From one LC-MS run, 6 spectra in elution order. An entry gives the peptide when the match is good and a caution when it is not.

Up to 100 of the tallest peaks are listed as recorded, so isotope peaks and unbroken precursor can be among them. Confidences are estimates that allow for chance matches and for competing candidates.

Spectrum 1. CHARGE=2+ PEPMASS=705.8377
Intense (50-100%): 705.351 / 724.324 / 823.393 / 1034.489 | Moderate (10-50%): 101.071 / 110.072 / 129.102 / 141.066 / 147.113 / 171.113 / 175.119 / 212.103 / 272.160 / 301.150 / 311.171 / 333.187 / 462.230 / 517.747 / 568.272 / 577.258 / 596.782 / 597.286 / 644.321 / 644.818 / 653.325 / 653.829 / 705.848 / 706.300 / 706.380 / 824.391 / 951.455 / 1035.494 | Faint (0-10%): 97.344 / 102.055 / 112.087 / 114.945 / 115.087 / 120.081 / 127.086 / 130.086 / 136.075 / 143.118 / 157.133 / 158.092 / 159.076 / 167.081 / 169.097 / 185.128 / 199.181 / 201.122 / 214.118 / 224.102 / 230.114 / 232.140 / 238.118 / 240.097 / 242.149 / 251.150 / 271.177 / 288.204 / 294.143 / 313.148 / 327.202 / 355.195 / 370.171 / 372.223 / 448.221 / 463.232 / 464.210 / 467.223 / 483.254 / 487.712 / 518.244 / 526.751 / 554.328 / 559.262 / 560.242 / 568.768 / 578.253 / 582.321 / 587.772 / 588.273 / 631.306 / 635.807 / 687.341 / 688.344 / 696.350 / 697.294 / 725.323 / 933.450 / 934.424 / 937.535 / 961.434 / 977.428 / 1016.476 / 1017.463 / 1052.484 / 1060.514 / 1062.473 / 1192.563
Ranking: unidentified

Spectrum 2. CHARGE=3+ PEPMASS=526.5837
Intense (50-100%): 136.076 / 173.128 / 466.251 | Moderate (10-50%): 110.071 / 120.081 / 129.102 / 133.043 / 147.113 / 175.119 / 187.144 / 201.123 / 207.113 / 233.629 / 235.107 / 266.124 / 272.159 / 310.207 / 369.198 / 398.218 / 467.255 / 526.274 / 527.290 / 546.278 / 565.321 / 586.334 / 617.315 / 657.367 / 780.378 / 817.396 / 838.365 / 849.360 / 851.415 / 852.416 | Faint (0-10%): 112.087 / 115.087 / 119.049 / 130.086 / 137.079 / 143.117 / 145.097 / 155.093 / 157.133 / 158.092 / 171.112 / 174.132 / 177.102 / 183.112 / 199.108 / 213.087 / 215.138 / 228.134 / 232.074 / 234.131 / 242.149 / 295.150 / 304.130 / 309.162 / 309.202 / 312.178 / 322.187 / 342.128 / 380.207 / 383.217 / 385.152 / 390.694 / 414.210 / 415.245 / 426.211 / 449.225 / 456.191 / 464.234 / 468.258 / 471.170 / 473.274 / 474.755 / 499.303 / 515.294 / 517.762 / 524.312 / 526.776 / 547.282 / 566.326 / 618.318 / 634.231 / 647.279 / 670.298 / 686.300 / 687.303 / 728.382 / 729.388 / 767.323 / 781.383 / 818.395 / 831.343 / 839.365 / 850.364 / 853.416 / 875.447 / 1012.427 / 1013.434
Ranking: no confident match

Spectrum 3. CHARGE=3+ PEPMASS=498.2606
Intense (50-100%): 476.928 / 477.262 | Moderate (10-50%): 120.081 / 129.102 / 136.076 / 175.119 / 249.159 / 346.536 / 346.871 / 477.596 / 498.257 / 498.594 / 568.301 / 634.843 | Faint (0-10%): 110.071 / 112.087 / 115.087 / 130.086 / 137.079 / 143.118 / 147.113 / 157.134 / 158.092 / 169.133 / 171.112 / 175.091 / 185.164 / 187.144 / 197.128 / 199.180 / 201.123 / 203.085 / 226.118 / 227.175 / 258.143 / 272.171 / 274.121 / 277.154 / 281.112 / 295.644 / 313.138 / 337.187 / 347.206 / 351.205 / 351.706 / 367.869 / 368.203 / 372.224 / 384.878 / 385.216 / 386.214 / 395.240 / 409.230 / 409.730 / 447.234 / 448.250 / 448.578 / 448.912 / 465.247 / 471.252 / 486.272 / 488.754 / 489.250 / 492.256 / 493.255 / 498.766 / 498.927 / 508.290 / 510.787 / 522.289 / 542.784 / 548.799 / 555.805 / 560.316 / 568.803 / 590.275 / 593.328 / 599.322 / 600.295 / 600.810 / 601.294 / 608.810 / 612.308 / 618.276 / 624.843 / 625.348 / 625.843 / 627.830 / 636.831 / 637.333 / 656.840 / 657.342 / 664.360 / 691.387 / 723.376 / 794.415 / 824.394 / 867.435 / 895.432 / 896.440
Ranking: no peptide assigned

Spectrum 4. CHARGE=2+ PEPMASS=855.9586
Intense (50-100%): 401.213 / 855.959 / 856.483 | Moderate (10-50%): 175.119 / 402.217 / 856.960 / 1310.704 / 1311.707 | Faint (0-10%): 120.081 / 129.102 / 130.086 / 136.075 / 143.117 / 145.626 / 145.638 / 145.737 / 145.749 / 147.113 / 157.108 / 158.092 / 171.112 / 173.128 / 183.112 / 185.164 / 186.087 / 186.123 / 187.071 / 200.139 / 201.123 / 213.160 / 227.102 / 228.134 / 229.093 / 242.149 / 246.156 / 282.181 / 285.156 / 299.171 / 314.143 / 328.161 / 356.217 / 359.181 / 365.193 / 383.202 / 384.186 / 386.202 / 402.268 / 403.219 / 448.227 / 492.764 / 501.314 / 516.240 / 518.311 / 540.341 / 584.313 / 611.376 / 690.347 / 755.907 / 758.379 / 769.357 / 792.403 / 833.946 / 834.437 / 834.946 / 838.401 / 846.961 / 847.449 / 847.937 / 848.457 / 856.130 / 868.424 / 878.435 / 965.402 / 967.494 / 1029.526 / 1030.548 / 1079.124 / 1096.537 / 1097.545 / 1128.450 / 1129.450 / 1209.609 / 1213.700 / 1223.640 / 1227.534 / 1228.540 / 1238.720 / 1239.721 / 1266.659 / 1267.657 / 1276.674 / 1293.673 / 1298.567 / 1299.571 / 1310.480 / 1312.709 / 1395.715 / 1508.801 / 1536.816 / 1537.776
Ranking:
1. VTVQGLEVVRNDPER (confidence 0.90)
Modifications: none; Formula: C72H123N23O25; Cleavages seen: 5 of 14
Fragment ions: 175.119 y1 | 401.213 y3 | 516.240 y4 | 492.764 y8^2+ | 755.907 y13^2+ | 201.123 b2 | 1310.704 b12 | 157.108 y1-H2O | 158.092 y1-NH3 | 383.202 y3-H2O | 384.186 y3-NH3 | 769.357 y6-NH3 | 868.424 y7-NH3 | 967.494 y8-NH3 | 1096.537 y9-NH3 | 183.112 b2-H2O | 282.181 b3-H2O | 1293.673 b12-NH3 | 173.128 a2 | 846.961 precursor-H2O^2+ | 847.449 precursor-NH3^2+ | 855.959 precursor^2+ | 143.117 internal GL-CO | 171.112 internal GL | 186.087 internal QG | 200.139 internal VQ-CO | 227.102 internal PE | 228.134 internal VQ | 285.156 internal VQG | 299.171 internal QGL | 386.202 internal TVQG | 402.217 y3 isotope | 403.219 y3 2nd isotope | 1097.545 y9-NH3 isotope | 1311.707 b12 isotope | 1312.709 b12 2nd isotope

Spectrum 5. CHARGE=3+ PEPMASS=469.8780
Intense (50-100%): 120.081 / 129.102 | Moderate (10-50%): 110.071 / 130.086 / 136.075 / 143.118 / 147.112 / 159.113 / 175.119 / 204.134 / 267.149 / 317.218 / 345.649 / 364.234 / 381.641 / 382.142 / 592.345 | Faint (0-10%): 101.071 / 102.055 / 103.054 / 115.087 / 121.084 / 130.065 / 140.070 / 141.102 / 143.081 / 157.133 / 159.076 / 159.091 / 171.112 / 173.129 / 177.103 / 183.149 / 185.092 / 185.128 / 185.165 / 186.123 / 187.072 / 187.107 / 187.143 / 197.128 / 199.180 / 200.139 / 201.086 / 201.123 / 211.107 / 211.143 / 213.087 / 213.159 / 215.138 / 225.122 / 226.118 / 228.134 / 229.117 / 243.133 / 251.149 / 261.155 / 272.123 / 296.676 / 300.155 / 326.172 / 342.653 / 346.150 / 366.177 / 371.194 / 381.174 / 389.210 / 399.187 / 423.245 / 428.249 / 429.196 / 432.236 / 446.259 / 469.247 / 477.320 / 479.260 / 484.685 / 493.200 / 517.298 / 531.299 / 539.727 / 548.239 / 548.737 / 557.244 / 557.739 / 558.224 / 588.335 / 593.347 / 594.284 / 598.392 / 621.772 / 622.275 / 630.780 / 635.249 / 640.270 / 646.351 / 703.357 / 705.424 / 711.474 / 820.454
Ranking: no peptide assigned
Seems to contain ions of: IIHIDIDAAEIGK, 3+, precursor 469.93. Ions: 147.112 y1 | 204.134 y2 | 317.218 y3 | 364.234 b3 | 446.259 y4 | 477.320 b4 | 517.298 y5 | 588.335 y6 | 592.345 b5 | 703.357 y7 | 820.454 b7

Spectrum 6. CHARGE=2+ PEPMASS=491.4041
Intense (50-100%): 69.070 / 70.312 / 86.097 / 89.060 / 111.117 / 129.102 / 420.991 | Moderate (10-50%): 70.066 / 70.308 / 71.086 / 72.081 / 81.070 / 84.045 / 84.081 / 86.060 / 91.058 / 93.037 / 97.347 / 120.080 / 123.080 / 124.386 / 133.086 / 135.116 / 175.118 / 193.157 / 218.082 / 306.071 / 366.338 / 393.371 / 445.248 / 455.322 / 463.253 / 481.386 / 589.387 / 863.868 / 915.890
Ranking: unassigned

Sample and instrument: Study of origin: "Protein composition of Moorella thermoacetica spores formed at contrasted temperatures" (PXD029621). Sample organism: Moorella thermoacetica ATCC 39073. Sample details: strain: ATCC 39073; material: spores; treatment: sporulation at 55 °C; medium: meat liver agar; extract: total spore protein extract. Enzyme used for proteolysis: trypsin. The fragmentation method was HCD, and the measurements were made on Exactive Plus.